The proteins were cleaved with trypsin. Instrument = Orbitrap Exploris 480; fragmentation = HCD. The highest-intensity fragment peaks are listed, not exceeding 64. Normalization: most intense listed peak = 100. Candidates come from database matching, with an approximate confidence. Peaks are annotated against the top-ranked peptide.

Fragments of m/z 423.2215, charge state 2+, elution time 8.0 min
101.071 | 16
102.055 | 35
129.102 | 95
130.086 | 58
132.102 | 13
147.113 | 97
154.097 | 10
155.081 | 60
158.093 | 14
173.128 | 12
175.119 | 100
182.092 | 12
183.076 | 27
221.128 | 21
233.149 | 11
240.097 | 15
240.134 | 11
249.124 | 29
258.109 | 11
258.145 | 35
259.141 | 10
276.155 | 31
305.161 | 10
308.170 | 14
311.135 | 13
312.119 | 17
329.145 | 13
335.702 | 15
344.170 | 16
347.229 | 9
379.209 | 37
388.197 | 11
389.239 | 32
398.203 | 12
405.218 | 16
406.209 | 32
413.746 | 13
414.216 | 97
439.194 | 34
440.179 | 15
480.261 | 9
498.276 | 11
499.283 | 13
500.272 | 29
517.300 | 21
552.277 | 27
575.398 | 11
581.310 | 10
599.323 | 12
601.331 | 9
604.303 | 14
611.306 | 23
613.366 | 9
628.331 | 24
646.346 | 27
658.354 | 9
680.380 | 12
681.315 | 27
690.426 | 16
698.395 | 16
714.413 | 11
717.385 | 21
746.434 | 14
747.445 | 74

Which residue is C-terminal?
K, lysine.

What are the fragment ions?
y1 +K = 147.113 | y2 +E = 276.155 | y3 +L = 389.239 | y4 +Q = 517.300 | y5 +E = 646.346 | y6 +A = 717.385 | b3 +QAE = 329.145 | y1-H2O = 129.102 | y1-NH3 = 130.086 | y2-H2O = 258.145 | y4-H2O = 499.283 | y4-NH3 = 500.272 | y5-H2O = 628.331 | b2-H2O = 182.092 | b2-NH3 = 183.076 | b3-H2O = 311.135 | b3-NH3 = 312.119 | b4-H2O = 439.194 | b4-NH3 = 440.179 | b5-H2O = 552.277 | b6-H2O = 681.315 | a1 = 101.071 | precursor-H2O++ = 414.216 | internal EQ-H2O = 240.097 | internal EQ = 258.109 | imm. E = 102.055

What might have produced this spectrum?
QAEQLEK 99%

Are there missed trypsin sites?
No.